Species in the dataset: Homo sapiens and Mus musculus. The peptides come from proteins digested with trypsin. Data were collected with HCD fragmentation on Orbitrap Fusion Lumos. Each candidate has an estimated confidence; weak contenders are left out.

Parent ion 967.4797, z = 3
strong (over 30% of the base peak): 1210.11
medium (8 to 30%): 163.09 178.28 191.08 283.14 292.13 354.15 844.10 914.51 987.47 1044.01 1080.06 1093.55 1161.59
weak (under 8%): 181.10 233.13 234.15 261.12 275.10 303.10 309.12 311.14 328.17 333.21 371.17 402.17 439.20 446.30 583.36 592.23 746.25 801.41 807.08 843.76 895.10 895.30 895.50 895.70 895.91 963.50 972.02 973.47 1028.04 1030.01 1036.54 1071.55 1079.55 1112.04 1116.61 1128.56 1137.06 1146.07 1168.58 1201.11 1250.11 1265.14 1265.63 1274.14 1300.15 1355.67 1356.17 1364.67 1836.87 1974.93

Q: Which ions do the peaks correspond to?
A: a1 163.09; b1 191.08; internal-PY-CO 233.13; y2 234.15; internal-PY 261.12; internal-YQ 292.13; y3 333.21; b2 354.15; y4 446.30; y5 583.36; internal-PYSED 592.23; y20+++ 807.08; y15++ 914.51; y16-NH3++ 963.50; y16++ 972.02; y17-NH3++ 1028.04; y17++ 1036.54; y18-NH3++ 1071.55; y18++ 1080.06; y9 1116.61; y19++ 1161.59; y20-H2O++ 1201.11; y20++ 1210.11; y21-H2O++ 1265.14; y21-NH3++ 1265.63; y21++ 1274.14; y22++ 1355.67; y22++ M+1 1356.17

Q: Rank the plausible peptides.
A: [Carbamyl]-FYQPYSEDTQQQIIRETFHLVSK
Certainty: 0.85